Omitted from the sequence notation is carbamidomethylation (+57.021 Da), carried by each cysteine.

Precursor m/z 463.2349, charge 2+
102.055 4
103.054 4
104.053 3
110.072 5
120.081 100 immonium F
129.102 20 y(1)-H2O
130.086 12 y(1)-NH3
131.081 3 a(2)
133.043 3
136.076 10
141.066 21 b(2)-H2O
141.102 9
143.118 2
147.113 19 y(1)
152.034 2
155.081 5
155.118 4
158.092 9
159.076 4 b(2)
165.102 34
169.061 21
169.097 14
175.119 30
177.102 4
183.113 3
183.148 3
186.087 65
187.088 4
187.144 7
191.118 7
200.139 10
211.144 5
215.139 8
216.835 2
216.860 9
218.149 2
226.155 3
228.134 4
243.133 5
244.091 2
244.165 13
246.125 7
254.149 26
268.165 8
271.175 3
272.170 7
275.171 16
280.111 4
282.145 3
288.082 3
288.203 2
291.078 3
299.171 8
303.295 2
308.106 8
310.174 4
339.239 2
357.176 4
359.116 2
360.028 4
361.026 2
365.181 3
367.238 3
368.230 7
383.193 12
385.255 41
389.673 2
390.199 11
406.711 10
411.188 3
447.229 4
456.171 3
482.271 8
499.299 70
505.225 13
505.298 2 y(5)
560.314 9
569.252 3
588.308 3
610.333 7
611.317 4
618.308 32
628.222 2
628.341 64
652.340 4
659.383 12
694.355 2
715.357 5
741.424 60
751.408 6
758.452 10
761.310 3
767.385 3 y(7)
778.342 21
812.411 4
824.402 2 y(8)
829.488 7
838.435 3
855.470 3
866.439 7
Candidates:
* TGDFSASLK (confidence 0.70)
* something unlisted (confidence 0.30)
Likely interfering peptide: ANLENPIR/2 at m/z 463.76, with 175.119 -> y(1), 186.087 -> b(2), 288.203 -> y(2), 299.171 -> b(3), 385.255 -> y(3), 499.299 -> y(4), 628.341 -> y(5), 741.424 -> y(6), 855.470 -> y(7)

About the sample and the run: The sample was taken from Homo sapiens. The sample: material: brain tissue; clinical group: idiopathic Parkinson's disease. The proteins had been digested by trypsin. Instrument = Q Exactive HF; fragmentation = HCD.